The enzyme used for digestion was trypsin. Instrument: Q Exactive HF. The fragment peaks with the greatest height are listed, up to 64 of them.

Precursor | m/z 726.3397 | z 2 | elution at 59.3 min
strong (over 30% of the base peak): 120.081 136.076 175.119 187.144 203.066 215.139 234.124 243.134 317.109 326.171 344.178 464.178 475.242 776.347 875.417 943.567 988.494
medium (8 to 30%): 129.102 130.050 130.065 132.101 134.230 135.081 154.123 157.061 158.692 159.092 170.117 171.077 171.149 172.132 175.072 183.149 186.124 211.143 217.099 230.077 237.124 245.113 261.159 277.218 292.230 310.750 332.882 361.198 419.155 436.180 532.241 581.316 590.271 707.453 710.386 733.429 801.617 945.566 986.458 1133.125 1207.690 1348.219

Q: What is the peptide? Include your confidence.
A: SDNFIVWDNWR
Assignment confidence: 0.99

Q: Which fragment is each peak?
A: 120.08 = imm. F; 159.09 = imm. W; 175.07 = a2; 175.12 = y1; 203.07 = b2; 230.08 = DN internal; 261.16 = FI internal; 317.11 = b3; 361.20 = y2; 436.18 = a4; 464.18 = b4; 475.24 = y3; 590.27 = y4; 776.35 = y5; 875.42 = y6; 988.49 = y7

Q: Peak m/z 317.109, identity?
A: m/z 317.109 is identified as b3, representing the first 3 residues (SDN), charge 1+.

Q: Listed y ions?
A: y1, y2, y3, y4, y5, y6 and y7.